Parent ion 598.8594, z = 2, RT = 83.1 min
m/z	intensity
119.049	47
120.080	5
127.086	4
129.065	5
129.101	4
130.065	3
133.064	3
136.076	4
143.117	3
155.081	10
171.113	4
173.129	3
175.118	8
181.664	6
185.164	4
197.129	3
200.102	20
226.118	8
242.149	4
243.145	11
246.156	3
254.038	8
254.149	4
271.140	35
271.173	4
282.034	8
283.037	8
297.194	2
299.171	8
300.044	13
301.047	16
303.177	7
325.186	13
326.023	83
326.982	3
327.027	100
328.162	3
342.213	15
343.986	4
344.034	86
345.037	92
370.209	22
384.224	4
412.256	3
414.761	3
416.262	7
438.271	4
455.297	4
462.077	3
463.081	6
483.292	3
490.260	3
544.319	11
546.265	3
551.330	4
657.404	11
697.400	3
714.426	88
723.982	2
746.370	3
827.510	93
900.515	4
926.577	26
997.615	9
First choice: GAAAVIGLQLGAR (very strong, 99%)
PTMs: none; Molecular formula: C52H93N17O15; Calculated monoisotopic mass: 1195.7037 Da; Precursor error: +0.5 ppm; Explained intensity: 40%; Backbone bonds with an ion: 11 of 12; Source protein: 3-oxoacyl-[acyl-carrier-protein] synthase 1 (kasA, P9WQD9); Location: 149-161; Termini: one end was not made by the enzyme; Residues the ladder does not order: G1-A2
Annotated peaks:
119.049	47	unknown
120.080	5	unknown
127.086	4	unknown
129.065	5	b2
129.101	4	unknown
130.065	3	unknown
133.064	3	unknown
136.076	4	unknown
143.117	3	unknown
155.081	10	unknown
171.113	4	unknown
173.129	3	unknown
175.118	8	y1
181.664	6	unknown
185.164	4	unknown
197.129	3	unknown
200.102	20	b3
226.118	8	unknown
242.149	4	internal AAV
243.145	11	a4
246.156	3	y2
254.038	8	unknown
254.149	4	unknown
271.140	35	b4
271.173	4	unknown
282.034	8	unknown
283.037	8	unknown
297.194	2	unknown
299.171	8	internal GLQ
300.044	13	unknown
301.047	16	unknown
303.177	7	y3
325.186	13	unknown
326.023	83	unknown
326.982	3	unknown
327.027	100	unknown
328.162	3	unknown
342.213	15	a5
343.986	4	unknown
344.034	86	unknown
345.037	92	unknown
370.209	22	b5
384.224	4	unknown
412.256	3	internal IGLQ
414.761	3	unknown
416.262	7	y4
438.271	4	unknown
455.297	4	a6
462.077	3	unknown
463.081	6	unknown
483.292	3	b6
490.260	3	unknown
544.319	11	y5
546.265	3	unknown
551.330	4	unknown
657.404	11	y6
697.400	3	y7-NH3
714.426	88	y7
723.982	2	unknown
746.370	3	unknown
827.510	93	y8
900.515	4	unknown
926.577	26	y9
997.615	9	y10

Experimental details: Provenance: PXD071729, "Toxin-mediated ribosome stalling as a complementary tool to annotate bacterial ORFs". Taxonomy: Mycobacterium tuberculosis H37Rv. The digestion used trypsin. Spectra from Orbitrap Eclipse.